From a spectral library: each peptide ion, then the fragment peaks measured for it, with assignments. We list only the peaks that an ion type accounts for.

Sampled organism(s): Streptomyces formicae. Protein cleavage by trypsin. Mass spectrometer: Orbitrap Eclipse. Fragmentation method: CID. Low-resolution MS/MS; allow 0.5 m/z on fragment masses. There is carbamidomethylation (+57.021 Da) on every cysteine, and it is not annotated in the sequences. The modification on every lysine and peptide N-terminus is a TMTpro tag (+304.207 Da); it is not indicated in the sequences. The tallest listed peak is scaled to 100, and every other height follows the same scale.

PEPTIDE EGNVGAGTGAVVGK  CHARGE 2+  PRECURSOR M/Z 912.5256
434.26 -- 21 b1
451.30 -- 14 y1
508.34 -- 82 y2
605.38 -- 30 b3
607.43 -- 62 y3
676.41 -- 15 a4
704.38 -- 57 b4
706.54 -- 28 y4
761.46 -- 21 b5
832.39 -- 39 b6
834.55 -- 33 y6
889.45 -- 22 b7
890.35 -- 12 b7 M+1
903.59 -- 27 precursor-H2O++
990.54 -- 24 b8
992.58 -- 46 y8
1063.66 -- 16 y9
1118.56 -- 34 b10
1120.66 -- 79 y10
1121.63 -- 13 y10 M+1
1217.60 -- 80 b11
1218.64 -- 12 b11 M+1
1219.70 -- 18 y11
1316.69 -- 100 b12
1317.72 -- 16 b12 M+1
1373.67 -- 25 b13
1390.78 -- 42 y13
1391.78 -- 11 y13 M+1
Probability: 0.99

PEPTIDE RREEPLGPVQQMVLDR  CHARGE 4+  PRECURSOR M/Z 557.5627
290.16 -- 3 y2
403.20 -- 15 y3
404.18 -- 4 y3 M+1
447.09 -- 29 b9+++
489.59 -- 63 b10+++
502.29 -- 27 y4
503.30 -- 8 y4 M+1
532.52 -- 100 b11+++
576.34 -- 32 b12+++
633.36 -- 21 y5
634.36 -- 6 y5 M+1
669.86 -- 17 b9++
733.89 -- 9 b10++
761.39 -- 22 y6
762.34 -- 9 y6 M+1
797.89 -- 11 b11++
Probability: 0.99